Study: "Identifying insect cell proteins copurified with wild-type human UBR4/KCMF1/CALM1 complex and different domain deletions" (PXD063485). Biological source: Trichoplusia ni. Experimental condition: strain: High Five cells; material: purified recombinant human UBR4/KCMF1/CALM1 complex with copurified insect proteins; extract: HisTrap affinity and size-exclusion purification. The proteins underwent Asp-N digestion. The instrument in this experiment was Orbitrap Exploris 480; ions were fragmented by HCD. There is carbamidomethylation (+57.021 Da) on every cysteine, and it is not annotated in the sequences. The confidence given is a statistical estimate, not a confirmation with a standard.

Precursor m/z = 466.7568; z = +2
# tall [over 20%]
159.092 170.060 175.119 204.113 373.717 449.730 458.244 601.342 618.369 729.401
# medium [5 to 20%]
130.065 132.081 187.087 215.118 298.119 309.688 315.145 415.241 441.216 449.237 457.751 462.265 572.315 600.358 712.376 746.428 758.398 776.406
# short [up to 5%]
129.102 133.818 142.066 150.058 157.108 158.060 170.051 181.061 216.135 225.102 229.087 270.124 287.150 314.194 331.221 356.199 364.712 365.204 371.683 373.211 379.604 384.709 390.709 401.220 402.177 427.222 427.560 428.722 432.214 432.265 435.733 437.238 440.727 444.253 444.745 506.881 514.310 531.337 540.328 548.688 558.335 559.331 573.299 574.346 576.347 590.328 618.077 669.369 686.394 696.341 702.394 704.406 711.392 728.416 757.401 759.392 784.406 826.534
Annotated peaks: 175.12 = y1; 331.22 = y2; 432.27 = y3; 531.34 = y4; 618.37 = y5; 309.69 = y5(2+); 746.43 = y6; 373.72 = y6(2+); 315.15 = b2; 402.18 = b3; 758.40 = b6; 157.11 = y1-H2O; 314.19 = y2-NH3; 415.24 = y3-NH3; 514.31 = y4-NH3; 600.36 = y5-H2O; 601.34 = y5-NH3; 728.42 = y6-H2O; 729.40 = y6-NH3; 364.71 = y6-H2O(2+); 365.20 = y6-NH3(2+); 298.12 = b2-NH3; 287.15 = a2; 457.75 = prec-H2O(2+); 458.24 = prec-NH3(2+); 444.25 = int(SVTR); 159.09 = imm(W)
What it could be: {"WQSVTRR": "99%"}
Molecular formula: C40H65N15O11
Monoisotopic mass: 931.4988 Da
Error: +0.3 ppm
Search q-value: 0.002
Protein: Eukaryotic translation initiation factor 3 subunit A (LOC113502878, A0A7E5WI27)
Residues: 1174-1180
Order not fixed by the main ion series: none